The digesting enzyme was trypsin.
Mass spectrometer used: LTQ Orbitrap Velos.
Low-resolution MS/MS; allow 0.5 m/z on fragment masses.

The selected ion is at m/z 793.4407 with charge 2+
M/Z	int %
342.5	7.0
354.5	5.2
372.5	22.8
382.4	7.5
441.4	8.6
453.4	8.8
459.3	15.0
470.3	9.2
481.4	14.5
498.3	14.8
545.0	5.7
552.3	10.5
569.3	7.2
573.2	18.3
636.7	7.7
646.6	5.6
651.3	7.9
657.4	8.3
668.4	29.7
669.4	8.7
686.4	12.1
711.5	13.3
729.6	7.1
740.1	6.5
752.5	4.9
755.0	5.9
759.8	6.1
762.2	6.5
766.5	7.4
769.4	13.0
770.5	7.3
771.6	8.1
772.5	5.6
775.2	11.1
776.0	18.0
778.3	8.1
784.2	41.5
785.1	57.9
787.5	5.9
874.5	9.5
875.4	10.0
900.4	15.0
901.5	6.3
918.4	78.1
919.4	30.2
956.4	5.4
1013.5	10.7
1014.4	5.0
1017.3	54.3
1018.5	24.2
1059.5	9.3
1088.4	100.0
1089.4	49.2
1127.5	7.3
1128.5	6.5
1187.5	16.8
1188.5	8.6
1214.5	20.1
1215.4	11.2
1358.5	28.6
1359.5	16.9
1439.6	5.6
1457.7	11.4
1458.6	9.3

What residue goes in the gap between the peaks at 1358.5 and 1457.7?
The residue mass of valine (V) is 99.1, which matches the gap of 99.2.

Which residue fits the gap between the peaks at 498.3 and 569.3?
The peaks are 71.0 apart, matching alanine (A) with residue mass 71.0.

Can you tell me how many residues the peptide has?
16 residues.

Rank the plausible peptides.
KVGNVAVMTLNSPGAK (almost certain)

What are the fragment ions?
459.3,y5
470.3,a5
498.3,b5
545.0,y11++
552.3,b6-NH3
569.3,b6
573.2,y6
668.4,b7
669.4,b7 isotope
686.4,y7
729.6,y15++
769.4,y8-H2O
784.2,parent-H2O++
787.5,y8
900.4,b9
918.4,y9
919.4,y9 isotope
1013.5,b10
1014.4,b10 isotope
1017.3,y10
1018.5,y10 isotope
1088.4,y11
1089.4,y11 isotope
1127.5,b11
1128.5,b11 isotope
1187.5,y12
1188.5,y12 isotope
1214.5,b12
1215.4,b12 isotope
1358.5,y14
1359.5,y14 isotope
1457.7,y15
1458.6,y15 isotope

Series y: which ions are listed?
y5, y6, y7, y8, y9, y10, y11, y12, y14 and y15.